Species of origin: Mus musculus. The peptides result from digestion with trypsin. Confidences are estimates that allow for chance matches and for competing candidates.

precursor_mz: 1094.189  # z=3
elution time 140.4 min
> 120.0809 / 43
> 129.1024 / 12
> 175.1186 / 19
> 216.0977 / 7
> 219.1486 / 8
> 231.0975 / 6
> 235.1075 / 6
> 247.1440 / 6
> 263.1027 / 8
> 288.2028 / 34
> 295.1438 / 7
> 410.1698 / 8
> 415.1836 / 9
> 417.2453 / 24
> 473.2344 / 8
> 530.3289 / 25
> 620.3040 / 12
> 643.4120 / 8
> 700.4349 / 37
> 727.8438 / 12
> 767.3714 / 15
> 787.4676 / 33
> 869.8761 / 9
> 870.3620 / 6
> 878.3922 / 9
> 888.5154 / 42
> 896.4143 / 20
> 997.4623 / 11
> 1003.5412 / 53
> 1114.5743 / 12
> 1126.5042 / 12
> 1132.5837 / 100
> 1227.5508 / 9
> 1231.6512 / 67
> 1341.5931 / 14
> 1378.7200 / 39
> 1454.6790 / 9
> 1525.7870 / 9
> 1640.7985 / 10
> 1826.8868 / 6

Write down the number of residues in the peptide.
A total of 28 residues.

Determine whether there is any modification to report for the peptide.
Nope.

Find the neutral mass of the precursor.
3279.545 Da = 3 × (m/z − 1.00728).

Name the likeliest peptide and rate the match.
KTQDFFETETNLGEDFFVEDTSGLLELR (0.99)

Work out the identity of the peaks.
y1 +R: 175.12
y2 +L: 288.20
y3 +E: 417.25
y4 +L: 530.33
y5 +L: 643.41
y6 +G: 700.43
y7 +S: 787.47
y8 +T: 888.52
y9 +D: 1003.54
y10 +E: 1132.58
y11 +V: 1231.65
y12 +F: 1378.72
y13 +F: 1525.79
y16 +GED: 1826.89
b4: 473.23
b5 +F: 620.30
b6 +F: 767.37
b7 +E: 896.41
b8 +T: 997.46
b9 +E: 1126.50
b10 +T: 1227.55
b11 +N: 1341.59
b12 +L: 1454.68
b12++: 727.84
b15++ +GED: 878.39
y10-H2O: 1114.57
b15-NH3++: 869.88
int. TN: 216.10
int. FV-CO: 219.15
int. ET: 231.10
int. DF-CO: 235.11
int. FV: 247.14
int. DF: 263.10
int. FF: 295.14
int. DFF: 410.17
int. LGED: 415.18
imm(F): 120.08

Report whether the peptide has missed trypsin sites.
The chain stayed uncut after K1, which makes 1.

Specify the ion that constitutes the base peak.
m/z 1132.5837 represents y10, namely the last 10 residues (EDTSGLLELR), charge 1+.

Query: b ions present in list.
b4, b5, b6, b7, b8, b9, b10, b11, b12 and b15.